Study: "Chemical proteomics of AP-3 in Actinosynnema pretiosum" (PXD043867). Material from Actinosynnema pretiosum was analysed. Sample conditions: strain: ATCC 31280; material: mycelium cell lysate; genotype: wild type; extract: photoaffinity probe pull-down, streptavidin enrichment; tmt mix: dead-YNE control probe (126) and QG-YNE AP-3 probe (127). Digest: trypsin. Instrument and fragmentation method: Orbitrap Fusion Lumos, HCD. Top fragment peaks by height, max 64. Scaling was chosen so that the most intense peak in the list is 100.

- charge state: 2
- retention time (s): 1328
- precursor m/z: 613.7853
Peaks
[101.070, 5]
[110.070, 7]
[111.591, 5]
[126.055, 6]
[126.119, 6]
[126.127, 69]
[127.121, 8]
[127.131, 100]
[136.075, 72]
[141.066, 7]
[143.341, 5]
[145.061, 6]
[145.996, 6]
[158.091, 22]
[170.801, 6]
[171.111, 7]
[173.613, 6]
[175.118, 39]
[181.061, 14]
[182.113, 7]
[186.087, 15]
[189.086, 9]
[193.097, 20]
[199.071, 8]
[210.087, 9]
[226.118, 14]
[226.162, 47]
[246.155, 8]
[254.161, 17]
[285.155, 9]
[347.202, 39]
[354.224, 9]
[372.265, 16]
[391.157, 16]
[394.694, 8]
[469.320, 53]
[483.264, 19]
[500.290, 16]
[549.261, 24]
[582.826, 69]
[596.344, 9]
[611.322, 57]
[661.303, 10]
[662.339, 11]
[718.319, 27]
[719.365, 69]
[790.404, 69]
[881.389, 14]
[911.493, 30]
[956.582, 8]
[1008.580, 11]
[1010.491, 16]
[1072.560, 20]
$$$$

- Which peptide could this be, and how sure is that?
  {"ESGYAGLSDTAR": 0.99}

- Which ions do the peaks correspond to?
  136.075 immonium Y, 158.091 y1-17, 175.118 y1, 189.086 a2, 199.071 b2-18, 246.155 y2, 347.202 y3, 549.261 y5, 662.339 y6, 719.365 y7, 790.404 y8, 1010.491 y10

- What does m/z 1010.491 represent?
  That peak, m/z 1010.491, is y10: the last 10 residues (GYAGLSDTAR), charge 1+.